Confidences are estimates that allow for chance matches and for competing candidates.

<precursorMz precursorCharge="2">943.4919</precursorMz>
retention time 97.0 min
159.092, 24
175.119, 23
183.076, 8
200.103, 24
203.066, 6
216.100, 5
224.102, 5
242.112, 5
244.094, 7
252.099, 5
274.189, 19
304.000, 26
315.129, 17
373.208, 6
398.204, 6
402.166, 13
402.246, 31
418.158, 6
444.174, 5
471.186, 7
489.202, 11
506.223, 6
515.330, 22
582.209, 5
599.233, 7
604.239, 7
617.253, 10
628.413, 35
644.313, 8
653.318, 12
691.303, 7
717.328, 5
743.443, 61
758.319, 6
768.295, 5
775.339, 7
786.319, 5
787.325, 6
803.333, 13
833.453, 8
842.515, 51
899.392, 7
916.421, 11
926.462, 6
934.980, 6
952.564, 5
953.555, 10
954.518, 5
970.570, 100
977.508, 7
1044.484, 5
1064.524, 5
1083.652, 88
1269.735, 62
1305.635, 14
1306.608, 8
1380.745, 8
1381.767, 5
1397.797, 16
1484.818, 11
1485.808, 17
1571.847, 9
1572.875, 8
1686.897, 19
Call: AQDSSQWLQVDLLQVR - 99%
Bond coverage: 14 of 15; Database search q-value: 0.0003; Protein's organism: Danio rerio
Peaks accounted for: 159.09 (W immonium), 175.12 (y1), 183.08 (b2-NH3), 200.10 (b2), 203.07 (int(DS)), 216.10 (int(SQ)), 244.09 (int(QD)), 274.19 (y2), 315.13 (b3), 402.17 (b4), 402.25 (y3), 418.16 (int(QDSS)), 471.19 (b5-H2O), 489.20 (b5), 515.33 (y4), 599.23 (b6-H2O), 617.25 (b6), 628.41 (y5), 743.44 (y6), 775.34 (a7), 786.32 (b7-NH3), 803.33 (b7), 842.52 (y7), 899.39 (b8-NH3), 916.42 (b8), 934.98 (prec-NH3^2+), 952.56 (y8-H2O), 953.56 (y8-NH3), 970.57 (y8), 1044.48 (b9), 1083.65 (y9), 1269.74 (y10), 1380.75 (y11-NH3), 1397.80 (y11), 1484.82 (y12), 1571.85 (y13), 1686.90 (y14)

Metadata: The sample originates from Danio rerio. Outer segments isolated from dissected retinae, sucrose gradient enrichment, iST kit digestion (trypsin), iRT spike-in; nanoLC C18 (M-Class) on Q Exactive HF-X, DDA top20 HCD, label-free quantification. Sample conditions: material: photoreceptor outer segments (retina); genotype: wild type sibling; time: adult, 5 months; extract: sucrose gradient enriched outer segments. Cleavage enzyme: trypsin. Fragmentation by HCD.